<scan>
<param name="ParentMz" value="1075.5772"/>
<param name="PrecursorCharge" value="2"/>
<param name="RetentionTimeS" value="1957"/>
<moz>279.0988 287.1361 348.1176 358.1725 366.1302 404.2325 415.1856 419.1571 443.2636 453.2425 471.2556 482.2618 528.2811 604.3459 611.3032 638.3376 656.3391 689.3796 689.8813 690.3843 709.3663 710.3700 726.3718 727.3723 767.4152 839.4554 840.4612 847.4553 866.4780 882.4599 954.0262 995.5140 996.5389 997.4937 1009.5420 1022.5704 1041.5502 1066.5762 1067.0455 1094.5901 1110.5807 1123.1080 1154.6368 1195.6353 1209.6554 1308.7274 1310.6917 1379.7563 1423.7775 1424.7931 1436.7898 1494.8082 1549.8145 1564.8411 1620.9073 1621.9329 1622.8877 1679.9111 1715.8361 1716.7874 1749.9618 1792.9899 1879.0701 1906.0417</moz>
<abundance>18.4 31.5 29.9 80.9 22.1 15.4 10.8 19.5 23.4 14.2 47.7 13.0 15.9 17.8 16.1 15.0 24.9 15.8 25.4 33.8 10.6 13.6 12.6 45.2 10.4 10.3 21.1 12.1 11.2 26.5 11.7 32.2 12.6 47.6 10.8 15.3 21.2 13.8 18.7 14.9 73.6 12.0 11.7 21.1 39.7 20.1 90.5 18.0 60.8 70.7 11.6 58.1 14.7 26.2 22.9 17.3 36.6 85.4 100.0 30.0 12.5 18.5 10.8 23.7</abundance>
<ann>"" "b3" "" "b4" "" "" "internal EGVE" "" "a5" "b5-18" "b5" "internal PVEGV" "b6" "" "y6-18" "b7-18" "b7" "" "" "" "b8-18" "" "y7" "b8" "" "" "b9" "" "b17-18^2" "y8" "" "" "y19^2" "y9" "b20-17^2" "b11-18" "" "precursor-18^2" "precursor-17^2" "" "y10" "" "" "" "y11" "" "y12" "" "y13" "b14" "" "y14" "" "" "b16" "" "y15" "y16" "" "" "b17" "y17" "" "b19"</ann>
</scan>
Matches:
* ASQALGQALTVLDRPVEGVEP | 99%
Formula: C93H156N26O32; Calculated mass: 2149.1379 Da; Mass error: +0.9 ppm; Share of listed intensity explained: 65%; Backbone bonds with an ion: 16 of 20; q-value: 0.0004; Organism: Myxococcus xanthus; Observed mass: 2149.140 Da; Termini: one end was not made by the enzyme; Order taken from the database: A1-S2, P15-V16, G18-V19, E20-P21

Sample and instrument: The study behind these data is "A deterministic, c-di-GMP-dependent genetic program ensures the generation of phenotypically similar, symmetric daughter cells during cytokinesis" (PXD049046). Organism of origin: Myxococcus xanthus. Conditions of this sample: material: cells; treatment: biotin 100 µM and cephalexin 35 µg/ml; time: 4 h; medium: 1% CTT liquid medium; extract: streptavidin enrichment of biotinylated proteins, on-bead tryptic digest. Proteolytic enzyme: trypsin. Which instrument and fragmentation? Orbitrap Exploris 480 and HCD.